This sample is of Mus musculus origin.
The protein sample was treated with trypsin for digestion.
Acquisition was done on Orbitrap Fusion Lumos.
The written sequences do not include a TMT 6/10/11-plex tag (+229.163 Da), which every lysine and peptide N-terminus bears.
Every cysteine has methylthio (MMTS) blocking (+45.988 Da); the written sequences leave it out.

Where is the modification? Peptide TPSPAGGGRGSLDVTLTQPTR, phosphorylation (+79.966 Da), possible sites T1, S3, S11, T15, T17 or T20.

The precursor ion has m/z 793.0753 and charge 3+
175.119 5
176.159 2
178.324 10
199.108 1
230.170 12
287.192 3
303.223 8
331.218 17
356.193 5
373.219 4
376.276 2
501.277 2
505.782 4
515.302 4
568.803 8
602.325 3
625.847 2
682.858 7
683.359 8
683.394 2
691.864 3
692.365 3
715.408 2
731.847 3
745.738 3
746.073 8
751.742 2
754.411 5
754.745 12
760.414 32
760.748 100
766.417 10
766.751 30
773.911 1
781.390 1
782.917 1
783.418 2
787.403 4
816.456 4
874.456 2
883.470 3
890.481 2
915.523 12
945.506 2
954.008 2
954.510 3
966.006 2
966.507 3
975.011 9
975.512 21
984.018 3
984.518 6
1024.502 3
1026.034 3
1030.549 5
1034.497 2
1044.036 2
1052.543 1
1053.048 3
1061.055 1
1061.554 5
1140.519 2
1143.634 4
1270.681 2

The site is S11: TPSPAGGGRGS[Phospho]LDVTLTQPTR. The fragment evidence, y7 at 816.456, y8 at 915.523 and y9 at 1030.549, agrees with S11 but not with T15. The evidence from y7 at 816.456, y8 at 915.523 and y9 at 1030.549 fits S11 and not T17. Ion(s) b9++ at 505.782, b3 at 515.302 and b5 at 683.394: match for S11, no match for S3.

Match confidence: 99%
Annotation: 175.119 = y1; 230.170 = whole tag; 303.223 = a1; 331.218 = b1; 356.193 = y3-NH3; 373.219 = y3; 501.277 = y4; 505.782 = b9++; 515.302 = b3; 568.803 = b11-H3PO4++; 602.325 = y5; 682.858 = b13-H3PO4++; 683.359 = b13-H3PO4++ 13C; 683.394 = b5; 715.408 = y6; 731.847 = b13++; 760.414 = precursor-H3PO4+++; 782.917 = b15-H3PO4++; 783.418 = b15-H3PO4++ 13C; 787.403 = precursor-NH3+++; 816.456 = y7; 915.523 = y8; 954.008 = b18-H3PO4++; 954.510 = b18-H3PO4++ 13C; 975.011 = y20-H3PO4++; 975.512 = y20-H3PO4++ 13C; 1030.549 = y9; 1143.634 = y10